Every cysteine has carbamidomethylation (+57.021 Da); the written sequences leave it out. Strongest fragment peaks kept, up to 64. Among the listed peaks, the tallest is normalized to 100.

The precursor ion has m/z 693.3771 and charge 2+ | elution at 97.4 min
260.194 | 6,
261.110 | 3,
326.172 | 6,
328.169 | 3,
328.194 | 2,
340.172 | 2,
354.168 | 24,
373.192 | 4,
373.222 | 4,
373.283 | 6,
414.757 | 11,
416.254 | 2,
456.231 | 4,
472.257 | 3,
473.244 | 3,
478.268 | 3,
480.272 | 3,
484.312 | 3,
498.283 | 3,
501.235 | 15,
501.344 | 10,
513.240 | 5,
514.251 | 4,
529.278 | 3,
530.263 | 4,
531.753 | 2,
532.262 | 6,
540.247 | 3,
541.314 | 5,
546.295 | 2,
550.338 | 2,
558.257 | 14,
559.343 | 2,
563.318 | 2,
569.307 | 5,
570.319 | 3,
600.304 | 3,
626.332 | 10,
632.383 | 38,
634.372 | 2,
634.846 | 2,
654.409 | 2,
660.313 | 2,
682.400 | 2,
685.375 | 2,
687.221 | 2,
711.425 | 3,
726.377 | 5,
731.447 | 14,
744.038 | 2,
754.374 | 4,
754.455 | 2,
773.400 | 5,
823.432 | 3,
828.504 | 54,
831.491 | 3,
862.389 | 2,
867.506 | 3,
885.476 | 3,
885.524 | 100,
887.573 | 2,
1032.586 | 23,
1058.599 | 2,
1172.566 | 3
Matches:
1) (pyro)-EEIFGPVMQILK [medium]
Measured neutral mass: 1384.740 Da
Matched peaks: y2 (260.194), a3 (326.172), internal PVM (328.169), b3 (354.168), internal MQI (373.192), y3 (373.283), y7^2 (414.757), internal PVMQ (456.231), internal VMQI (472.257), a4 (473.244), y4-NH3 (484.312), b4 (501.235), y4 (501.344), a5 (530.263), b5-H2O (540.247), b5 (558.257), y5 (632.383), internal PVMQIL (682.400), y6 (731.447), b7 (754.374), y7 (828.504), y8 (885.524), y9 (1032.586)

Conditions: The sample was obtained from Adineta vaga. Recorded for this sample: material: whole animal soluble protein extract. Digestion enzyme: trypsin. MS instrument: timsTOF Pro.